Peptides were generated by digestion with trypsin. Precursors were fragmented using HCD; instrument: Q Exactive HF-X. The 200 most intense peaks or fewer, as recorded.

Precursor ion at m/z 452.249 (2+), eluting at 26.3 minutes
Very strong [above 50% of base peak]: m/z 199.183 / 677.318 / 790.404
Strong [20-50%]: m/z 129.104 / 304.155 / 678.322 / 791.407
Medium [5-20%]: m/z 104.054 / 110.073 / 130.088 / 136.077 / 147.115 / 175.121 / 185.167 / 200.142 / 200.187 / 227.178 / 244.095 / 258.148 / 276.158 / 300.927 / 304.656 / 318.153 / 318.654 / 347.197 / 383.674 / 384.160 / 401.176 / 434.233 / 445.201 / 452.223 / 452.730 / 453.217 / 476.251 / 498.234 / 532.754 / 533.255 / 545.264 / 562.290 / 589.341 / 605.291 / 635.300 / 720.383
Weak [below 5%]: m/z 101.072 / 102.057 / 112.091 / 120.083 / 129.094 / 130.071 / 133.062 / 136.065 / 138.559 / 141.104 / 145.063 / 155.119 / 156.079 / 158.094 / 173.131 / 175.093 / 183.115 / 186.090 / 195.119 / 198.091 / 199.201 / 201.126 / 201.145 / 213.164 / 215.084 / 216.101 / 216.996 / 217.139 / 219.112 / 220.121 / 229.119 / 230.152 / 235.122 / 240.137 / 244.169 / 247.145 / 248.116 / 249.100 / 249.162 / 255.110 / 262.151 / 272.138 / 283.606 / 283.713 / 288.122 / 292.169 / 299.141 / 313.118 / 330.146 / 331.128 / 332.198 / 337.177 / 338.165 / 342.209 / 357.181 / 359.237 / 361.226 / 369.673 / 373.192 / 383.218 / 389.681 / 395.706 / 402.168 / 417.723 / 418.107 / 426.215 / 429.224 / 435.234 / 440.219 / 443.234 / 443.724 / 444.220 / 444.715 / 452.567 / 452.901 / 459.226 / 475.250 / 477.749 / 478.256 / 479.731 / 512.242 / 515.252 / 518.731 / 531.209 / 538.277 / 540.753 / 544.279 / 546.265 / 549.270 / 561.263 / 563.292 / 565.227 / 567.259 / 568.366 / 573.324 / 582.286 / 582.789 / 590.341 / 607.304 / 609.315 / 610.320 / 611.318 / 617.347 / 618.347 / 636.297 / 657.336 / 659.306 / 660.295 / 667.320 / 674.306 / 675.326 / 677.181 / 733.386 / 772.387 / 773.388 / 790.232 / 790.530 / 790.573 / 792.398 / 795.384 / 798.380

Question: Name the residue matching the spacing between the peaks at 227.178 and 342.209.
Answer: gap=115.031; residue=aspartate (D); residue mass=115.027

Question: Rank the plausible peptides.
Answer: ILDQSAEK, very strong, 99%

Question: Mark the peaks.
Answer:
101.072 → imm Q
102.057 → imm E
129.104 → y1-H2O
130.088 → y1-NH3
147.115 → y1
198.091 → internal QS-H2O
199.183 → a2
200.187 → a2 isotope
201.126 → internal LD-CO
216.101 → internal QS
227.178 → b2
229.119 → internal LD
244.095 → internal DQ
258.148 → y2-H2O
276.158 → y2
288.122 → internal SAE
313.118 → internal DQS-H2O
331.128 → internal DQS
342.209 → b3
347.197 → y3
357.181 → internal LDQ
395.706 → y7++
402.168 → internal DQSA
434.233 → y4
435.234 → y4 isotope
544.279 → y5-H2O
545.264 → y5-NH3
546.265 → y5-NH3 isotope
562.290 → y5
563.292 → y5 isotope
659.306 → y6-H2O
660.295 → y6-NH3
677.318 → y6
678.322 → y6 isotope
772.387 → y7-H2O
790.404 → y7
791.407 → y7 isotope
Further peaks fit a co-eluting peptide: DREPHMLSGGQK (3+, m/z 452.23): b2 272.138, y3 332.198, y5 476.251, b4 498.234, y6 589.341, b5 635.300, y7 720.383